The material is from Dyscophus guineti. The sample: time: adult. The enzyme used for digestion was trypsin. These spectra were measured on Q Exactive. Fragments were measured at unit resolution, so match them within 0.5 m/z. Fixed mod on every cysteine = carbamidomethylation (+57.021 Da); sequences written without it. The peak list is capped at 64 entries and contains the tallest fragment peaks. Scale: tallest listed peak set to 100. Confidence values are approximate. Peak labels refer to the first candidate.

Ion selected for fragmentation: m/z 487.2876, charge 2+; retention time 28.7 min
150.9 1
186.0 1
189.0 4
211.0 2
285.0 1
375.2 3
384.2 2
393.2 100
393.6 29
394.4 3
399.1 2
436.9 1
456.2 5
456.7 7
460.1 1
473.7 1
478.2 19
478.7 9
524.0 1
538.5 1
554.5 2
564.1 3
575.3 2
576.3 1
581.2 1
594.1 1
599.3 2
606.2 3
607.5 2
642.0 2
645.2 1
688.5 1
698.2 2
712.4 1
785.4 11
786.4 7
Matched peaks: y3 = 375.2, y5 = 575.3, y7 = 785.4, y7²⁺ = 393.2, b2 = 189.0, b4 = 399.1, precursor-H2O²⁺ = 478.2, y5 13C = 576.3
Suggested sequence: TSPLSLISR, probability 0.50; else TSPLSIISR, probability 0.50
Observed mass: 972.561 Da